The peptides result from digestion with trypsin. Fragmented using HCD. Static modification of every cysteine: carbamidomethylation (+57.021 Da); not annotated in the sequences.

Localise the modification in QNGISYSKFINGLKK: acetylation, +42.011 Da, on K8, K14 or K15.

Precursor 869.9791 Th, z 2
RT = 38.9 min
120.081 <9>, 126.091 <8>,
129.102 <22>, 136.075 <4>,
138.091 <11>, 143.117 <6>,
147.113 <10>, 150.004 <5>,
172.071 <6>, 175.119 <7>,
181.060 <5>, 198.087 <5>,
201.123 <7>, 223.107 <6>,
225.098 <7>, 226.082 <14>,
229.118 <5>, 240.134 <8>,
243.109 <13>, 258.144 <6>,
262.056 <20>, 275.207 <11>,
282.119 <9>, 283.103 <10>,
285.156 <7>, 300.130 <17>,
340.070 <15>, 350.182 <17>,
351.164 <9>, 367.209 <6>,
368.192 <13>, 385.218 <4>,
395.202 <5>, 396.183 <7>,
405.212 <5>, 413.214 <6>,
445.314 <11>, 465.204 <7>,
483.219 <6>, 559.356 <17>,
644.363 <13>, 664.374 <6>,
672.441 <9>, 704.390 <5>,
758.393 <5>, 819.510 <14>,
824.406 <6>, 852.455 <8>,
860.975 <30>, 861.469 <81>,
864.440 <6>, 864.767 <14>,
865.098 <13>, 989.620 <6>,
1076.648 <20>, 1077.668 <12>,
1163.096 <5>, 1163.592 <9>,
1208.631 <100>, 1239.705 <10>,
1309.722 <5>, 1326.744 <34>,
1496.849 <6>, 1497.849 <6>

site: K8 | peptide: QNGISYSK(+42.01)FINGLKK. Agreement with y4 at 445.314, y5 at 559.356 and y7 at 819.510 is found for K8 but not for K14. Judged by y4 at 445.314, y5 at 559.356 and y7 at 819.510, the fit is to K8 and not to K15.

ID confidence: very likely
Peaks accounted for:
ion	m/z
precursor-17^2	861.469
y11	1326.744
precursor-18^2	860.975
y1-18	129.102
y9	1076.648
b3	300.130
y5	559.356
y7	819.510
b2-17	226.082
b2	243.109
y4	445.314
y2	275.207
y10	1239.705
b3-17	283.103
y1	147.113
y6	672.441
F immonium	120.081
b3-18	282.119
K(ac)-17 immonium	126.091
int. SK(+42.01)-18	240.134
b2-18	225.098
int. NGI	285.156
int. IS	201.123
b4-17	396.183
int. SK(+42.01)	258.144
y13 M+1	1497.849
y8	989.620
b5-17	483.219
K(ac) immonium	143.117
b4	413.214
int. NG	172.071
y13	1496.849
b4-18	395.202
int. SK(+42.01)F	405.212
y11-17	1309.722
Y immonium	136.075
a4	385.218